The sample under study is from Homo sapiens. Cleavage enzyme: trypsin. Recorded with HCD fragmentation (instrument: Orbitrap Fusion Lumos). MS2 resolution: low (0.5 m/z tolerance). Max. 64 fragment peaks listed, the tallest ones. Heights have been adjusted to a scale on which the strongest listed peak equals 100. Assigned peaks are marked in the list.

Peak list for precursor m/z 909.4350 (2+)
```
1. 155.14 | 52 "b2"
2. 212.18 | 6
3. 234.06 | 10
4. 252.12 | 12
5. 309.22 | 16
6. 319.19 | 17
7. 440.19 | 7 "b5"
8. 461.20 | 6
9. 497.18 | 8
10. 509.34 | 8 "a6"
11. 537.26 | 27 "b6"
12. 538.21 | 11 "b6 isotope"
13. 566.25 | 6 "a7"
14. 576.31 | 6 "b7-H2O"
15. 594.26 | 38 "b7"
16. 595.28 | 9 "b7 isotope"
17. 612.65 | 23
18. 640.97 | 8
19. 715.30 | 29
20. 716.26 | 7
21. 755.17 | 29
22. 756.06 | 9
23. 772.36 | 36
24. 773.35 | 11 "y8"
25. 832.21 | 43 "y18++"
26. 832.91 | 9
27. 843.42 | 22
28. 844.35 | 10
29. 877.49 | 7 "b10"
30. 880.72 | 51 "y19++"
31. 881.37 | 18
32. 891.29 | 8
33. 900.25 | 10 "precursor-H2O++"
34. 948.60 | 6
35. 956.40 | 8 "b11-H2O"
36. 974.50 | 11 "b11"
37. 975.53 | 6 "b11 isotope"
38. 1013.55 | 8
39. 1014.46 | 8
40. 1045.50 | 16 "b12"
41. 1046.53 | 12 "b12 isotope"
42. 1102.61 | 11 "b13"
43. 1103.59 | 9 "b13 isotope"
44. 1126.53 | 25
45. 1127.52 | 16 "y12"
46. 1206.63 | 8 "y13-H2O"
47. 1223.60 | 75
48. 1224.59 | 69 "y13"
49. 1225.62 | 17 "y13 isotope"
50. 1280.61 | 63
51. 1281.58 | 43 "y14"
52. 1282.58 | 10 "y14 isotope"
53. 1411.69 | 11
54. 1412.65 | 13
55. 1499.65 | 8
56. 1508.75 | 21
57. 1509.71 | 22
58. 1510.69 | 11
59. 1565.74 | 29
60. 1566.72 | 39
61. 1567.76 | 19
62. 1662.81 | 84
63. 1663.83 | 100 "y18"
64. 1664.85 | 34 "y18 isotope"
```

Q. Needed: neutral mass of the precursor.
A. It is 1816.855 Da, since (m/z − 1.00728) × 2 gives that value.

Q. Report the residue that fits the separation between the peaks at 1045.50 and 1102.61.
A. The observed gap, 57.11, agrees with the residue mass of glycine (G), 57.02.

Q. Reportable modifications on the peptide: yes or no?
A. No, none.

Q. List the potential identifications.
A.
1. GPVGEPGPEGPAGNDGTPGR (90%)

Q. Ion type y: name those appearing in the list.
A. y8, y12, y13, y14, y18 and y19.

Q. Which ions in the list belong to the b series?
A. b2, b5, b6, b7, b10, b11, b12 and b13.

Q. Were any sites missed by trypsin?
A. There are none.

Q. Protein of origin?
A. Collagen alpha-2(V) chain (COL5A2, P05997), residues 1041 to 1060.